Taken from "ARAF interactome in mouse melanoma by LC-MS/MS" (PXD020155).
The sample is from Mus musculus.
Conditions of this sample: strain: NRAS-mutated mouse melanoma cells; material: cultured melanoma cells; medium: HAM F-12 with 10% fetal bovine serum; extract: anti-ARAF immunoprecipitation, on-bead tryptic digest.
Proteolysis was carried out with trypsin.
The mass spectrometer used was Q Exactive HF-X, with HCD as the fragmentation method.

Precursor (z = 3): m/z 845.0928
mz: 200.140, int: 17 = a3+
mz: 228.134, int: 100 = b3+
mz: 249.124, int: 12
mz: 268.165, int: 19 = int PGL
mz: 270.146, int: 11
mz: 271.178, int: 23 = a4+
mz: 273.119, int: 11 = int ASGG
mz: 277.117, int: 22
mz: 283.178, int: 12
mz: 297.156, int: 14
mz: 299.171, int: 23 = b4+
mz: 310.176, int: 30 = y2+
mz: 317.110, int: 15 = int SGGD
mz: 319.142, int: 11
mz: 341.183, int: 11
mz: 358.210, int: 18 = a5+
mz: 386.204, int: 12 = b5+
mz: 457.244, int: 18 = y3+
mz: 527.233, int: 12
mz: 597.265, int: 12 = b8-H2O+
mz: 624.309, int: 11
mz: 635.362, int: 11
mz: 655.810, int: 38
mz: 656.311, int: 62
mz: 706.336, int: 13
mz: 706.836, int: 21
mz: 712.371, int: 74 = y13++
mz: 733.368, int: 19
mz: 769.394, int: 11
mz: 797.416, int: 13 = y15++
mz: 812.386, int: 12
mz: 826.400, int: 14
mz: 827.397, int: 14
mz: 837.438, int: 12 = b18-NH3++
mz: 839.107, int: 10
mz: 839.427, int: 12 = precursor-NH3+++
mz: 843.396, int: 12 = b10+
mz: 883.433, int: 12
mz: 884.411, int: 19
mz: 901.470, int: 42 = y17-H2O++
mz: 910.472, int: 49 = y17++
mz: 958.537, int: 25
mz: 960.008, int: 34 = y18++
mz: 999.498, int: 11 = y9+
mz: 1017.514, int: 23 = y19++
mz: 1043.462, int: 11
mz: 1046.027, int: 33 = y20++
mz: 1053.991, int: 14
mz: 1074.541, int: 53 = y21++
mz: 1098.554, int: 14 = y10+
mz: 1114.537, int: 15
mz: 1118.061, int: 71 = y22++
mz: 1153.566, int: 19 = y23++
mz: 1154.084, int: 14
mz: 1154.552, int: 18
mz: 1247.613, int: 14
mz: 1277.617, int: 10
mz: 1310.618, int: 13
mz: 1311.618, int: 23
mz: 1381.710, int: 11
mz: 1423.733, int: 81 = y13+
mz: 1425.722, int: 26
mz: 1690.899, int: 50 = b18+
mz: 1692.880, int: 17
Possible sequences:
1. GGLASGGDVEPGLPVEVRGSNGAFYK - 0.99
PTMs: none | Elemental formula: C111H173N31O37 | Calculated monoisotopic mass: 2532.2609 Da | Backbone bonds with an ion: 15 of 25 | Protein match: RNA-binding protein FXR2 (Fxr2, Q9WVR4) | Protein positions: 2-27 | Taxon: Mus musculus | Observed mass: 2532.257 Da | Order not shown by the fragments: G1-L3, G12-L13, P14-E16, G19-A23, Y25-K26